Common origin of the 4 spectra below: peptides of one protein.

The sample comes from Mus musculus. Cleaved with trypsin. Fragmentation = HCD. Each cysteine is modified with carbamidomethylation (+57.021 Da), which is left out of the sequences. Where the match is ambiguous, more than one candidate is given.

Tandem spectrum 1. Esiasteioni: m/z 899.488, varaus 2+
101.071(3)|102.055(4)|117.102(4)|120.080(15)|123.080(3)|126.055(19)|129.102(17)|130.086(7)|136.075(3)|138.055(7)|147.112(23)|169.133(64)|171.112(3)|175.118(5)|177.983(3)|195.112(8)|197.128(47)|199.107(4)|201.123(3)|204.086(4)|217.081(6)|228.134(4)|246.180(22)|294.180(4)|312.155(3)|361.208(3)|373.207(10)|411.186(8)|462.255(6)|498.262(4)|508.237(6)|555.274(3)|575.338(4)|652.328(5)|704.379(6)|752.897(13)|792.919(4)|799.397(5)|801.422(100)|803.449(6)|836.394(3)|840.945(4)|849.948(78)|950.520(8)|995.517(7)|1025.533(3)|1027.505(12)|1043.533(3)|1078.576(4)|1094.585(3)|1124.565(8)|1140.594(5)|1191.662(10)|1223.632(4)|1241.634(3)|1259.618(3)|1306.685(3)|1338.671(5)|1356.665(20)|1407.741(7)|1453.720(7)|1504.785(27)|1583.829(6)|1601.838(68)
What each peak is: y1 +K (147.112), y2 +V (246.180), y3 +D (361.208), y4 +T (462.255), y5 +L (575.338), y6 +E (704.379), y7 +V (803.449), y8 +F (950.520), y9 +Q (1078.576), y10 +L (1191.662), y11 +D (1306.685), y12 +T (1407.741), y13 +P (1504.785), y13 2+ (752.897), y14 +P (1601.838), y14 2+ (801.422), y15 2+ +P (849.948), b2 +VP (197.128), b3 +P (294.180), b9 (995.517), b10 +V (1094.585), b11 +E (1223.632), y1-H2O (129.102), y1-NH3 (130.086), y14-H2O (1583.829), y15-H2O 2+ (840.945), a2 (169.133), int PT-CO (171.112), int PP (195.112), int PT (199.107), int TD (217.081), int PPTD (411.186), int PPPTD (508.237), int PTDLQ (555.274), int PPTDLQ (652.328), imm. Q (101.071), imm. E (102.055), imm. F (120.080)
Proposed peptides:
- VPPPTDLQFVELTDVK	very high, 99%

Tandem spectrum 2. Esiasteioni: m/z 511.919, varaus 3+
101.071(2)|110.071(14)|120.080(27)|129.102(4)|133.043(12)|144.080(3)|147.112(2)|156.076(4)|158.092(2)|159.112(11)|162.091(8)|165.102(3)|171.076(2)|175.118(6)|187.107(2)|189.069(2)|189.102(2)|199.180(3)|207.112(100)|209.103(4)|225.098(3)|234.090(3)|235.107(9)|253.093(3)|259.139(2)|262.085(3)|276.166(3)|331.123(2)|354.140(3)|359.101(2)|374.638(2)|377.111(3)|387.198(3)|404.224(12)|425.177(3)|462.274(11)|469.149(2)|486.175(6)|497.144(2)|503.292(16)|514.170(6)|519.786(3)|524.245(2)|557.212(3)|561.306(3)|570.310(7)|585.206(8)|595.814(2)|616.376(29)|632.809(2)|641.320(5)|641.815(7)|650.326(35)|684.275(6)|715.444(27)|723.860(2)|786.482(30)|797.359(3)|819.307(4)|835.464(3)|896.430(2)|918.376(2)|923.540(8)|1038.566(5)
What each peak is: y1 +R (175.118), y2 +T (276.166), y3 +Q (404.224), y4 +V (503.292), y5 +L (616.376), y6 +V (715.444), y7 +A (786.482), y8 +H (923.540), y8 2+ (462.274), y9 +D (1038.566), y9 2+ (519.786), y10 2+ +T (570.310), y11 2+ +C (650.326), y12 2+ +F (723.860), b2 +SF (235.107), b6 2+ (374.638), b7 +A (819.307), b8 +V (918.376), y1-NH3 (158.092), y2-NH3 (259.139), y3-NH3 (387.198), y10-H2O 2+ (561.306), y11-H2O 2+ (641.320), y11-NH3 2+ (641.815), a2 (207.112), int HA (209.103), int DH-CO (225.098), int CT-CO (234.090), int DH (253.093), int CT (262.085), int TDH (354.140), int CTD-H2O (359.101), int CTD (377.111), int TDHA (425.177), int CTDH (514.170), imm. Q (101.071), imm. H (110.071), imm. F (120.080), imm. C(cam) (133.043)
Proposed peptides:
- SFCTDHAVLVQTR	very high, 99%

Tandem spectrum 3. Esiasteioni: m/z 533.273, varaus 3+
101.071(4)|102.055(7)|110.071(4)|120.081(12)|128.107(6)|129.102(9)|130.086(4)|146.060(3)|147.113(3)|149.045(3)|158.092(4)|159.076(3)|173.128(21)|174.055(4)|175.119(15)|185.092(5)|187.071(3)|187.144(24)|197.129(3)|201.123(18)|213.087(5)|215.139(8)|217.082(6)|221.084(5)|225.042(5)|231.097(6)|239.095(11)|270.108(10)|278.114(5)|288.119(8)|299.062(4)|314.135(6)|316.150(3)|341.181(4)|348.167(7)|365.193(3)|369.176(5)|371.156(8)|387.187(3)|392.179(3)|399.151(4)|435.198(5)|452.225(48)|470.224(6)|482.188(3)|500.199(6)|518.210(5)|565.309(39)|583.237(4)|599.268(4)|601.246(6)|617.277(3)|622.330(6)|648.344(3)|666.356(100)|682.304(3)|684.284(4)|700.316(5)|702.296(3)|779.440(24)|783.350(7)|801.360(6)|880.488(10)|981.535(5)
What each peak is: y1 +R (175.119), y2 +W(+3.99) (365.193), y3 +S (452.225), y4 +I (565.309), y5 +T (666.356), y6 +I (779.440), y7 +T (880.488), y8 +T (981.535), b2 +VT (201.123), b3 +D (316.150), b4 +A (387.187), b6 +TE (617.277), y1-NH3 (158.092), y2-NH3 (348.167), y3-NH3 (435.198), y5-H2O (648.344), b4-H2O (369.176), b5-H2O (470.224), b6-H2O (599.268), b7-H2O (700.316), b8-H2O (801.360), a2 (173.128), int DA-CO (159.076), int DA (187.071), int TI-CO (187.144), int TI-H2O (197.129), int TE-H2O (213.087), int TI (215.139), int TD (217.082), int TE (231.097), int TDA-H2O (270.108), int SW(+3.99) (278.114), int TDA (288.119), imm. E (102.055)
Proposed peptides:
- VTDATETTITISW(+3.99)R	high, 90%

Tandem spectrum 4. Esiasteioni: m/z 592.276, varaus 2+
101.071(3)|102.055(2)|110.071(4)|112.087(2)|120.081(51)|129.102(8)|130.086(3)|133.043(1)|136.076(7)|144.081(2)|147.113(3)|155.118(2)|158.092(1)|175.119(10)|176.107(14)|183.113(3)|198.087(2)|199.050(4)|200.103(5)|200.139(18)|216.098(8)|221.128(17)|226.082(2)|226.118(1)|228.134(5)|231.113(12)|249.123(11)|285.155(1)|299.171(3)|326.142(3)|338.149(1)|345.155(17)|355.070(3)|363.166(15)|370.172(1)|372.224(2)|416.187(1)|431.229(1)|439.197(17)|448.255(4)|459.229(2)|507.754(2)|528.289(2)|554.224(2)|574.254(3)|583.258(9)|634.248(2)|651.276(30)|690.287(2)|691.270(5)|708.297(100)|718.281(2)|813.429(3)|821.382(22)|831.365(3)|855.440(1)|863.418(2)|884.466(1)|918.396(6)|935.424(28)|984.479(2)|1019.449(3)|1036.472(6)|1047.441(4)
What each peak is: y1 +R (175.119), y2 +M(+31.99) (338.149), y3 +T (439.197), y4 +D (554.224), y5 +P (651.276), y5 2+ (326.142), y6 +G (708.297), y7 +I (821.382), y8 +N (935.424), y9 +T (1036.472), b2 +FT (249.123), b3 +N (363.166), y1-NH3 (158.092), y5-NH3 (634.248), y6-H2O (690.287), y6-NH3 (691.270), y8-NH3 (918.396), y9-NH3 (1019.449), b2-H2O (231.113), b3-H2O (345.155), a2 (221.128), int TN-H2O (198.087), int NI-CO (200.139), int TN (216.098), int NI (228.134), int NIG (285.155), imm. R-NH3 (112.087), imm. F (120.081)
Proposed peptides:
- FTNIGPDTM(+31.99)R	high, 90%

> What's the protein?
Fibronectin (Fn1, P11276).